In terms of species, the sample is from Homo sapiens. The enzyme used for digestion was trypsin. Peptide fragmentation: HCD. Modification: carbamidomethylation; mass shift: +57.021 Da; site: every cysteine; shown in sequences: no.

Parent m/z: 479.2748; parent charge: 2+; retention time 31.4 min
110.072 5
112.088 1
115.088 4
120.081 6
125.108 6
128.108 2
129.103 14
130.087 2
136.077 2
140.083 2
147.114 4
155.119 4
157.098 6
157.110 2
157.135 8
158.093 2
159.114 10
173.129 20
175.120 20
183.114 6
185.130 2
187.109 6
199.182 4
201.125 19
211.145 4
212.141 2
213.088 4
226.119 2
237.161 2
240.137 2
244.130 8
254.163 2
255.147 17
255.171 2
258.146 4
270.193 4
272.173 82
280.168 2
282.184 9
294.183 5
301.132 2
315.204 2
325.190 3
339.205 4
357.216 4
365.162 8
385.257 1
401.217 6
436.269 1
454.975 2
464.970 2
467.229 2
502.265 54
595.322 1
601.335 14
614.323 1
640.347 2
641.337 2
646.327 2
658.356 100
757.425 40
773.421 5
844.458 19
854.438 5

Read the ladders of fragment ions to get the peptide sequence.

Converting the precursor at m/z 479.2748 (2+) to neutral mass gives 956.535 Da.

We read the y series from the C-terminus, starting from water plus a proton (19.018):
y1 175.120: +156.102 = R
y2 272.173: +97.053 = P
y3 401.217: +129.044 = E
y4 502.265: +101.048 = T
y5 601.335: +99.070 = V
y6 658.356: +57.021 = G
y7 757.425: +99.069 = V
y8 844.458: +87.033 = S
Gap from the last y ion to MH+: 113.08 = L/I

Series: b; read from: N-terminus; start: a proton (1.007):
b2 201.125: +200.118 = a gap (could be L/I + S, or T + V, in either order)
b(n) 357.216: +156.091 = a gap (could be R, or G + V, in either order)

This spectrum was matched to LSVGVTEPR, which has a computed mass of 956.529 Da. The mass differences alone cannot distinguish L from I.

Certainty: secure, 99%
Matched peaks: 112.088 imm. R-NH3, 129.103 int(VG-CO), 157.098 int(VG), 157.110 y_1-H2O, 158.093 y_1-NH3, 159.114 int(SV-CO), 173.129 a_2, 175.120 y_1, 183.114 b_2-H2O, 187.109 int(SV), 201.125 b_2, 226.119 int(SVG-H2O), 240.137 int(GVT-H2O), 244.130 int(SVG), 254.163 y_2-H2O, 255.147 y_2-NH3, 258.146 int(GVT), 272.173 y_2, 282.184 b_3-H2O, 339.205 b_4-H2O, 357.216 b_4, 401.217 y_3, 502.265 y_4, 601.335 y_5, 640.347 y_6-H2O, 658.356 y_6, 757.425 y_7, 844.458 y_8